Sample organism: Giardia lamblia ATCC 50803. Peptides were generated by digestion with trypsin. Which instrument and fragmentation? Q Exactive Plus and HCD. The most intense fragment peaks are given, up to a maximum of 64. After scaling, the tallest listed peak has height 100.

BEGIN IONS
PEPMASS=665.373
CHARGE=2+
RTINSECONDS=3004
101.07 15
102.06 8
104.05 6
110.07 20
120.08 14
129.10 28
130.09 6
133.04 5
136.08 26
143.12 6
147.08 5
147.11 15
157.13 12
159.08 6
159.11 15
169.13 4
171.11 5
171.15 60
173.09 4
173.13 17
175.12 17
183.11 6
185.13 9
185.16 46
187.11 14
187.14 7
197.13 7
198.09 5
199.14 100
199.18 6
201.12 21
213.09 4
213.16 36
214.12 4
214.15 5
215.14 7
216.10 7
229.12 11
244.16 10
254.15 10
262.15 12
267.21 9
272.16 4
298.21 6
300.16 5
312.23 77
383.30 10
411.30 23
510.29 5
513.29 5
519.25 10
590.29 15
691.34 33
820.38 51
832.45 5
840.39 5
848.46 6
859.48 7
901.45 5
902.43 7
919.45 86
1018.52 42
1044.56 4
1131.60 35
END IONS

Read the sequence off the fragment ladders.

Taking the precursor at m/z 665.373 with its charge of 2+, we get a neutral mass of 1328.731 Da.

The y ions, taken from the C-terminus, build up from water plus a proton (19.018):
y1 175.12: +156.10 = R
y2 262.15: +87.03 = S
y4 519.25: +257.10 = perhaps A + W, or C(+57.02) + P, or E + Q (order unknown)
y5 590.29: +71.04 = A
y6 691.34: +101.05 = T
y7 820.38: +129.04 = E
y8 919.45: +99.07 = V
y9 1018.52: +99.07 = V
y10 1131.60: +113.08 = L/I
From the final y ion to the whole peptide (MH+): 198.14 = tentatively V + V

b ladder from the N-terminus, baseline proton = 1.007:
b2 199.14: +198.13 = tentatively V + V
b3 312.23: +113.09 = L/I
b4 411.30: +99.07 = V

Result: {198.13}LVVETA{257.10}SR, incomplete where a mass is shown. Each L may be isoleucine.

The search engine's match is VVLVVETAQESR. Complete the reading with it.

198.13: VV, 198.137 by calculation
257.10: QE, 257.101 by calculation
The peptide's calculated mass is 1328.730 Da.

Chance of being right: 99%
Labelled peaks: imm Q at 101.07, imm E at 102.06, a2 at 171.15, internal TA at 173.09, y1 at 175.12, internal VL-CO at 185.16, b2 at 199.14, internal VE-CO at 201.12, internal VL at 213.16, internal VE at 229.12, y2 at 262.15, b3 at 312.23, a4 at 383.30, b4 at 411.30, y4 at 519.25, y5 at 590.29, y6 at 691.34, y7 at 820.38, y8 at 919.45, y9 at 1018.52, y10 at 1131.60